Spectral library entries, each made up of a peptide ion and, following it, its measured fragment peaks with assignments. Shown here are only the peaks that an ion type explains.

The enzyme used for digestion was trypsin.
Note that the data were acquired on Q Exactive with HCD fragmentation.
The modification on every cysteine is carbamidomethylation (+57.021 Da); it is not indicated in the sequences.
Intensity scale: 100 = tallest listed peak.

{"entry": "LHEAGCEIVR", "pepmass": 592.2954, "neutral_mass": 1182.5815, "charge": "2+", "mass_to_charge": [84.045,86.097,101.071,110.071,129.065,175.118,223.154,251.149,267.107,362.178,380.191,451.230,535.753,583.786,733.362,804.398,915.430,933.440], "int": [8,16,9,19,3,15,20,90,8,3,30,5,81,6,17,46,6,100], "ann": ["immonium E-H2O","immonium L/I","internal AG-CO","immonium H","internal AG","y1","a2","b2","internal HE","b3-H2O","b3","b4","y9^2","p-NH3^2","y6","y7","y8-H2O","y8"]}
How sure: confident, 99%

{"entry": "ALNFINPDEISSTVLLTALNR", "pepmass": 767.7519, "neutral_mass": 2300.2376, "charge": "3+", "mass_to_charge": [175.118,185.128,212.102,228.133,234.123,262.117,272.134,289.160,299.170,342.128,375.201,402.244,418.243,446.238,455.212,456.168,473.281,531.329,542.240,542.300,559.321,574.328,656.335,673.364,687.411,800.495,814.941,899.563,997.460,1000.617,1014.484,1110.540,1127.565,1174.673,1384.667], "int": [9,11,4,4,8,8,4,12,26,11,10,23,15,31,8,8,36,8,5,4,22,85,7,19,76,100,4,22,4,9,14,4,8,17,6], "ann": ["y1","b2","internal NP","internal LN","internal NF-CO","internal NF","y2-NH3","y2","b3","internal PDE","internal LNF","y3","a4","b4","internal PDEI","internal NPDE","y4","a5","internal PDEIS","b5-NH3","b5","y5","b6-NH3","b6","y6","y7","y15^2","y8","b9-NH3","y9","b9","b10-NH3","b10","y11","b13-H2O"]}
How sure: confident, 99%

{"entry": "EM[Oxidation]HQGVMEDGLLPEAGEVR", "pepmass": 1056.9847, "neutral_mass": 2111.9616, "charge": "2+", "mass_to_charge": [175.118,266.123,274.186,350.143,396.131,414.142,460.248,478.200,524.185,531.286,542.199,599.219,634.291,680.280,698.288,757.379,829.325,850.410,870.464,918.944,958.361,992.460,1009.400,1024.983,1040.573,1047.980,1055.384,1073.386,1155.595,1179.506,1243.506,1284.639,1292.588,1338.574,1356.584,1415.674,1514.734,1571.768,1682.808,1699.823], "int": [21,8,12,8,5,13,10,7,11,15,17,6,8,7,19,100,7,5,21,63,8,11,5,81,35,83,5,12,17,6,11,19,13,12,25,39,9,46,6,11], "ann": ["y1","internal HQ","y2","b3-CH4SO","b3-H2O","b3","y4","b4-CH4SO","b4-H2O","y5","b4","b5","b6-CH4SO","b6-H2O","b6","y7","b7","y16^2","y8","y17^2","b8","y18^2","b9-CH4SO","p-CH4SO^2","y10","p-H2O^2","b9-H2O","b9","y11","b11-CH4SO","b11","y12","b12-CH4SO","b12-H2O","b12","y13","y14","y15","y16-NH3","y16"]}
How sure: confident, 99%